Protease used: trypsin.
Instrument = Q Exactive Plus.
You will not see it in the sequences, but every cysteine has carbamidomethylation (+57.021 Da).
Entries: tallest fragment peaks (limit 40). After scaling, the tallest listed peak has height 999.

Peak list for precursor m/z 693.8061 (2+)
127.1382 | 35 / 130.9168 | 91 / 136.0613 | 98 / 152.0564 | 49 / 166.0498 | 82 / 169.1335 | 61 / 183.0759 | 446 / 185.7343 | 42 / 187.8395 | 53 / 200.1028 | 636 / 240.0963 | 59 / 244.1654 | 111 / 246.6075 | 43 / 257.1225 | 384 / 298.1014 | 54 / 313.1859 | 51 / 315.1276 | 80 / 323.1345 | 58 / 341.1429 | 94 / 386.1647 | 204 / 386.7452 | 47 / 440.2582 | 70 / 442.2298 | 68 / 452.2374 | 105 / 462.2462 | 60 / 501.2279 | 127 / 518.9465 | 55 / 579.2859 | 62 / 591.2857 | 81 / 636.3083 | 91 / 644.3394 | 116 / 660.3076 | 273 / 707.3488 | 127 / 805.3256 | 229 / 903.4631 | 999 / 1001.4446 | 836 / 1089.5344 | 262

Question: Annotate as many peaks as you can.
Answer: 903.4631 y9-H3PO4; 1001.4446 y9; 200.1028 b2; 183.0759 b2-NH3; 257.1225 b3; 1089.5344 y11-H3PO4; 805.3256 y7; 386.1647 b4; 707.3488 y7-H3PO4; 501.2279 y9++; 244.1654 y2; 452.2374 y9-H3PO4++; 636.3083 b7-NH3; 591.2857 internal-PVAGHE; 315.1276 internal-QGE; 442.2298 y4-H3PO4; 579.2859 y5-H3PO4; 462.2462 internal-PVAGH; 240.0963 b3-NH3; 313.1859 y3-H3PO4

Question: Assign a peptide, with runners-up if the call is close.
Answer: AQGEPVAGHES(+79.97)PK
Match confidence: near certain, 99%
Could also be: n/a

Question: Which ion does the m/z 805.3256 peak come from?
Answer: The identity of the m/z 805.3256 peak is y7: the last 7 residues (AGHESPK), charge 1+.

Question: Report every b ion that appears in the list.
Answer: b2, b3 and b4.

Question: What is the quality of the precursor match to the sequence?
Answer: 0.0 ppm, based on a calculated m/z of 693.8061.